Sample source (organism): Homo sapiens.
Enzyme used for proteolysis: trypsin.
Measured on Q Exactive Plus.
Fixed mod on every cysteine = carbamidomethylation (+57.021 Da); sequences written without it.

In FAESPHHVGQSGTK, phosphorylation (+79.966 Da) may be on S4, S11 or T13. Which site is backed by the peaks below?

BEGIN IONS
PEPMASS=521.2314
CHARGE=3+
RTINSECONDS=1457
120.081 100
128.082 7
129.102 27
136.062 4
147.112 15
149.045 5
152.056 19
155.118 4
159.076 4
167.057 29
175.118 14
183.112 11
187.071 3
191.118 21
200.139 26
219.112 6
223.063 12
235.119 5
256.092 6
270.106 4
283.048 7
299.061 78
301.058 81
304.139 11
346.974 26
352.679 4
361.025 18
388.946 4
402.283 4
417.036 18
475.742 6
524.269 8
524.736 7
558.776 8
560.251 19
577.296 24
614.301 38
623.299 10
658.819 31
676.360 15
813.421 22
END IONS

ion(s): y(6) at 577.296, y(7) at 676.360 and y(8) at 813.421 | fits: S4 | does not fit: S11. The fragment evidence, y(6) at 577.296, y(7) at 676.360 and y(8) at 813.421, agrees with S4 but not with T13. With the modification at S4, the peptide reads FAES(+79.97)PHHVGQSGTK.

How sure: confident
What each peak is: 120.081: imm(F), 658.819: y(13)-H3PO4^2, 129.102: y(1)-H2O, 577.296: y(6), 813.421: y(8), 191.118: a(2), 147.112: y(1), 676.360: y(7), 623.299: y(12)-H3PO4^2, 558.776: y(11)-H3PO4^2, 524.269: y(10)^2, 219.112: b(2), 475.742: y(9)^2